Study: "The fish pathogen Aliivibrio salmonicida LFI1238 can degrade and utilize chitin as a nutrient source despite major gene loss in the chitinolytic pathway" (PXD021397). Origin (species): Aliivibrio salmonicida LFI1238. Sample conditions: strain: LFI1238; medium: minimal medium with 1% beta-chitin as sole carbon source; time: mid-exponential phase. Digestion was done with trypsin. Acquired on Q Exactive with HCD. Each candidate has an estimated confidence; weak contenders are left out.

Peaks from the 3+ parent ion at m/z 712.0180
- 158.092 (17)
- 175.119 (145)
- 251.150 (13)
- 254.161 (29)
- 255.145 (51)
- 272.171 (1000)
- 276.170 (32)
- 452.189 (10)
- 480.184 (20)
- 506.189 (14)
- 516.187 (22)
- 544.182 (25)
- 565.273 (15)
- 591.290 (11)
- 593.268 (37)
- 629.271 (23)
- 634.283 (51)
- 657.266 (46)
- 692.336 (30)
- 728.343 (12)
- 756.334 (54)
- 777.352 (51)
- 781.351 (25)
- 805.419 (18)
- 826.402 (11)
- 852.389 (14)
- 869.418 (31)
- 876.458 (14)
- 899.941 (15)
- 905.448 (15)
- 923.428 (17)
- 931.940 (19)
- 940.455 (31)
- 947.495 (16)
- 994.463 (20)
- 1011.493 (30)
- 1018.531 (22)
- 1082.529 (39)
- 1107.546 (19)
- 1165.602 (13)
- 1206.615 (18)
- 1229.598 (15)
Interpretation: GSM(ox)DHLVIAAAFKGEGFDPR
Confidence: very high
Other possibilities: -
Modifications: oxidation on M3
Elemental formula: C94H144N26O29S
Calculated mass: 2133.0313 Da
Bonds covered: 12 of 19
Protein match: Exported protein (VSAL_I2192, B6EIK7)
Organism: Aliivibrio salmonicida
Precursor neutral mass: 2133.032 Da
Peak labels: {"y1-NH3": 158.092, "y1": 175.119, "internal HL": 251.150, "y2-H2O": 254.161, "y2-NH3": 255.145, "y2": 272.171, "internal FK": 276.170, "b5-CH4SO": 480.184, "a5": 516.187, "b5": 544.182, "y5": 591.290, "b6-CH4SO": 593.268, "a6": 629.271, "b6": 657.266, "b7-CH4SO": 692.336, "a7": 728.343, "b7": 756.334, "y7": 777.352, "b8-CH4SO": 805.419, "b8": 869.418, "b9-CH4SO": 876.458, "y8": 905.448, "b18-NH3 2+": 923.428, "b18 2+": 931.940, "b9": 940.455, "b10-CH4SO": 947.495, "b10": 1011.493, "b11-CH4SO": 1018.531, "b11": 1082.529, "b12-CH4SO": 1165.602, "b12": 1229.598}